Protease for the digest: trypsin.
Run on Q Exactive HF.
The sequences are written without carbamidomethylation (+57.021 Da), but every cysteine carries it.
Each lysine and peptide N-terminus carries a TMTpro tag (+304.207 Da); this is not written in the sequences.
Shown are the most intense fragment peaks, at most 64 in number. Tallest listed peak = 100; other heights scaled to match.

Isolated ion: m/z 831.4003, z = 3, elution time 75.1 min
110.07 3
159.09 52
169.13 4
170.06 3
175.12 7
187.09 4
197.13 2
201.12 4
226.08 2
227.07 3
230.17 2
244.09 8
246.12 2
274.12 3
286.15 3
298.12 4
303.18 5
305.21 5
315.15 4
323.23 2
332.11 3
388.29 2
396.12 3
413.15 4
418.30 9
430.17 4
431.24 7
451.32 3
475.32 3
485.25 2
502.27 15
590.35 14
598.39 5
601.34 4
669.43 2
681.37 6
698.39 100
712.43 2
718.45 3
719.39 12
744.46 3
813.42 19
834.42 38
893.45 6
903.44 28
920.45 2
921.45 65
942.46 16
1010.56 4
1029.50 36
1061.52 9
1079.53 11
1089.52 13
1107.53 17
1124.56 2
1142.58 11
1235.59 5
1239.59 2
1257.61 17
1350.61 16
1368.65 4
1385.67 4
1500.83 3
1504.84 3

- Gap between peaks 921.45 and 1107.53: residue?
  Taking the difference yields 186.08, in agreement with tryptophan (W), residue mass 186.08.

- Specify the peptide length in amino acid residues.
  Number of residues: 19.

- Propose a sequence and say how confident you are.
  LGDEDSWQDLSEDPVAQQR
Confidence: 99%
Alternative assignments: none

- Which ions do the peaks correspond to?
  159.09: immonium W
169.13: int(PV-CO)
175.12: y1
197.13: int(PV)
201.12: int(LS)
244.09: int(QD)
246.12: int(SW-CO)
274.12: int(SW)
286.15: y2-NH3
303.18: y2
305.21: intact tag
315.15: int(WQ)
332.11: int(EDS)
418.30: b1
430.17: int(WQD)
431.24: y3
475.32: b2
485.25: y4-NH3
502.27: y4
590.35: b3
601.34: y5
681.37: y6-NH3
698.39: y6
719.39: b4
813.42: y7
834.42: b5
893.45: a6
903.44: b6-H2O
921.45: b6
942.46: y8
1029.50: y9
1079.53: a7
1089.52: b7-H2O
1107.53: b7
1142.58: y10
1235.59: b8
1239.59: y11-H2O
1257.61: y11
1350.61: b9
1368.65: y12-NH3
1385.67: y12